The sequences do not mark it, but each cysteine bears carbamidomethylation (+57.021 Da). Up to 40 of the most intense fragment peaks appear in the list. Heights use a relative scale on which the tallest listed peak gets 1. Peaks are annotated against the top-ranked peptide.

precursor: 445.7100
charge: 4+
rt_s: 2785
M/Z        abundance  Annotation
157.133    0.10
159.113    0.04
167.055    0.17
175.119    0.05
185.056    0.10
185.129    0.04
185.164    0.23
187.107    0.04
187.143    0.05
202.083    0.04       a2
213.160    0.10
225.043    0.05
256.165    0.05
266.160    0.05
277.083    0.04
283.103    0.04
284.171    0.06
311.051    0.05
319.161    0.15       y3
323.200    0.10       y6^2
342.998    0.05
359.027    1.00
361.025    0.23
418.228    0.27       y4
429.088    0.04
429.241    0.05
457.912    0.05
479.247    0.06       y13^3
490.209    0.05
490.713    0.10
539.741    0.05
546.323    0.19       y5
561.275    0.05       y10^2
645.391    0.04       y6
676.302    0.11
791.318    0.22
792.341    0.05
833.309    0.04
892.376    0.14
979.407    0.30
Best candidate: NDDGTRAEM[+15.9949]EVKVGDK
Confidence in the match: probable
Also possible: -
Modified residues: oxidation on M9
Molecular formula: C70H118N22O30S
Calculated mass: 1778.8105 Da
Error: +0.2 ppm
Share of listed intensity explained: 19%
Cleavages seen: 6 of 15
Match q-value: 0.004
Measured neutral mass: 1778.811 Da

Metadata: Protein digestion was performed with trypsin. The spectra were recorded on Q Exactive HF.